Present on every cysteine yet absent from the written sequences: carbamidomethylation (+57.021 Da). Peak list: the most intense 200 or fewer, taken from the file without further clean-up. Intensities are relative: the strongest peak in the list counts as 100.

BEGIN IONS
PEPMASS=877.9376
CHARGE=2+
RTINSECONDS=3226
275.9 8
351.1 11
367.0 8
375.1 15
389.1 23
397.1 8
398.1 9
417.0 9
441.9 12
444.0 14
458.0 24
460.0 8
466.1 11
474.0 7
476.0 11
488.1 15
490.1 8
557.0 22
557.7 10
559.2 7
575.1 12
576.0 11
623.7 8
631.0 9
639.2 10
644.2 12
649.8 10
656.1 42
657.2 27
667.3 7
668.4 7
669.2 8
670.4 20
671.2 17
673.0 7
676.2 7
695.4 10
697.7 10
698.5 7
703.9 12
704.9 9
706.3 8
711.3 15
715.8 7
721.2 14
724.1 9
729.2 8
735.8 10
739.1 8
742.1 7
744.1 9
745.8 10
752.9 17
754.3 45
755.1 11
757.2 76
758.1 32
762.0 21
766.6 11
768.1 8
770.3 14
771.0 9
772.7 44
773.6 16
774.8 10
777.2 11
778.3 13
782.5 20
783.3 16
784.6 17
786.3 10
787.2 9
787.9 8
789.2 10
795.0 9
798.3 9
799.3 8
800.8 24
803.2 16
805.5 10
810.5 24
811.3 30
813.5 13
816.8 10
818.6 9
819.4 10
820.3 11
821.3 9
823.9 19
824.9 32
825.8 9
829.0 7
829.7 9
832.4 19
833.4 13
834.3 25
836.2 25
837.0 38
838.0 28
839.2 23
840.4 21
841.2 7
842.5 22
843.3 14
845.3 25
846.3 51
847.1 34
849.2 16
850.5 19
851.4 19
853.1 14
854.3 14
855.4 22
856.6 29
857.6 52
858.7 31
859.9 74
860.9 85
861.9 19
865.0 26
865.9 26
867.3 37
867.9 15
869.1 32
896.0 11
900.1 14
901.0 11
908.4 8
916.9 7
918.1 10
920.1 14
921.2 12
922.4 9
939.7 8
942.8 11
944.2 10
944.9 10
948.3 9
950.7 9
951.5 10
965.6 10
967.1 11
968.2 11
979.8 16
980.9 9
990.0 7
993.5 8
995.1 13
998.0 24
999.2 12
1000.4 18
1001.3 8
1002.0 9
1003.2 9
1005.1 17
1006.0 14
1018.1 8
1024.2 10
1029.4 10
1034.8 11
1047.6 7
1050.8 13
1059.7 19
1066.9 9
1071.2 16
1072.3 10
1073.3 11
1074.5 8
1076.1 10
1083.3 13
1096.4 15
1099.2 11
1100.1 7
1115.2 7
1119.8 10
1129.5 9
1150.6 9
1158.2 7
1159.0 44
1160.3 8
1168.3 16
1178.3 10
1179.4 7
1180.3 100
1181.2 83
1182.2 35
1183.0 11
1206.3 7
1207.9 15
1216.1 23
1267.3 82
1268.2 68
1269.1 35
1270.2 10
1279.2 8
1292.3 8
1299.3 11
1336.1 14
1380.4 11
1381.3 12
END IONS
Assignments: 1180.3 -> y(10), 1181.2 -> y(10) M+1, 1267.3 -> y(11), 757.2 -> y(7), 1268.2 -> y(11) M+1, 656.1 -> y(6), 869.1 -> p-H2O++, 758.1 -> y(7) M+1, 998.0 -> b(8), 458.0 -> y(4), 557.0 -> b(5)-H2O, 920.1 -> y(8), 1083.3 -> y(9), 999.2 -> b(8) M+1, 575.1 -> b(5), 1381.3 -> y(12) M+1, 1380.4 -> y(12), 1099.2 -> b(9), 460.0 -> a(4), 1279.2 -> b(11)-H2O, 1100.1 -> b(9) M+1, 559.2 -> y(5)
Best candidate: VN[Deamidated]CISPYYTPTPLTK (0.95)
Formula: C80H123N17O25S
Calculated mass: 1753.8597 Da
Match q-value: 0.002
Measured neutral mass: 1753.861 Da

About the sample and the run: Digestion was done with trypsin. Method used for fragmentation: CID. The fragment scans are low resolution (about ±0.5 m/z).